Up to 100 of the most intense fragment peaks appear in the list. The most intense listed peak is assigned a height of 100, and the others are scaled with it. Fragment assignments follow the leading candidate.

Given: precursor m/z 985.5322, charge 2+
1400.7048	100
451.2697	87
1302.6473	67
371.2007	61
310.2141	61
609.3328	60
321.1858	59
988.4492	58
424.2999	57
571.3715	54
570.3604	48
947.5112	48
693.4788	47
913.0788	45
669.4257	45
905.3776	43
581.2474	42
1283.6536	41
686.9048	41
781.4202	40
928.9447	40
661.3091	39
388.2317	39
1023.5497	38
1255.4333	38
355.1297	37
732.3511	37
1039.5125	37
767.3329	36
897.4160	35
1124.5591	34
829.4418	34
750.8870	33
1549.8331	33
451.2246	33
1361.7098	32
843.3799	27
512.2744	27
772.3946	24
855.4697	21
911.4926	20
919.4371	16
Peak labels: 451.2697: y3 +IYR, 609.3328: y5 +SA, 781.4202: y7 +TA, 1023.5497: y9 +LE, 512.2744: y9++, 1400.7048: y12 +VYD, 310.2141: b3 +(+26.02)-LGL, 570.3604: b5 +LF, 669.4257: b6 +V, 947.5112: b8 +YD, 1361.7098: b12
Putative peptide: (+26.02)-LGLLFVYDLETASAIYR (confidence 40%)
Neutral mass: 1969.050 Da

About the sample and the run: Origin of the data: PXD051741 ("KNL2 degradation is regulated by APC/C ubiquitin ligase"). The biological source of the sample is Arabidopsis thaliana. Protease used: trypsin. Data acquired on maXis.